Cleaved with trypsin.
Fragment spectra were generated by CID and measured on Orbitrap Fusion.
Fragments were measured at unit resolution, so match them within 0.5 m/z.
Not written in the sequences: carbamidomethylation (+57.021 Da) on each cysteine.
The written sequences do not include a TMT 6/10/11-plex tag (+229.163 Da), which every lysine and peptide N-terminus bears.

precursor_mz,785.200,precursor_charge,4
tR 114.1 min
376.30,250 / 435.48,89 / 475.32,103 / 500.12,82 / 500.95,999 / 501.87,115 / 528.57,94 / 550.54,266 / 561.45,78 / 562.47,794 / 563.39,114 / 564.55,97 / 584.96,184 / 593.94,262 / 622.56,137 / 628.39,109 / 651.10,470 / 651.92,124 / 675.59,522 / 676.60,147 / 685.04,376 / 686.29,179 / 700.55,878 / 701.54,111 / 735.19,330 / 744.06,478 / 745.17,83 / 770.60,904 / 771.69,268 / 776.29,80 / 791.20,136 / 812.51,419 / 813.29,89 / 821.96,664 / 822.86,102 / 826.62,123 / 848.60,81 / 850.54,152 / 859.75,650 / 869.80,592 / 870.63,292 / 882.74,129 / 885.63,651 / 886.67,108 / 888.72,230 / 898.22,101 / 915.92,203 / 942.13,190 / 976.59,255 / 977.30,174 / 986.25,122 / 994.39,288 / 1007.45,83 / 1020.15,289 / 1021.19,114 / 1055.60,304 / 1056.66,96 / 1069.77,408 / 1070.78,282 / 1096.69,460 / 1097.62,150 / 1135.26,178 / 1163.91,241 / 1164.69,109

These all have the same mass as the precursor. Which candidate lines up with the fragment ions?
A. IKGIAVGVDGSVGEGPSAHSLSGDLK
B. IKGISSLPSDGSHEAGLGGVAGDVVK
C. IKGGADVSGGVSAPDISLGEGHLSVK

Pick C, IKGGADVSGGVSAPDISLGEGHLSVK.

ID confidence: confident, 99%
Matched peaks:
y1 +K 376.30
y2 +V 475.32
y3 +S 562.47
y4 +L 675.59
y5 +H 812.51
y6 2+ +G 435.48
y8 +GE 1055.60
y8 2+ 528.57
y10 2+ +SL 628.39
y11 2+ +I 685.04
y13 2+ +PD 791.20
y14 2+ +A 826.62
y19 2+ 1020.15
y20 2+ +V 1069.77
b2 +IK 700.55
b6 2+ 500.95
b7 2+ +V 550.54
b8 2+ +S 593.94
b9 2+ +G 622.56
b10 2+ +G 651.10
b12 2+ +VS 744.06
b16 2+ 942.13
b20 2+ 1135.26
b21 2+ +G 1163.91
b22 3+ +H 821.96
b23 3+ +L 859.75
b13-H2O 2+ 770.60
y15 2+ or y6 869.80
b5 or b15 2+ 885.63
y18 2+ or b17-H2O 2+ 976.59
y3 13C 563.39
y4 13C 676.60
b2 13C 701.54
y8 13C 1056.66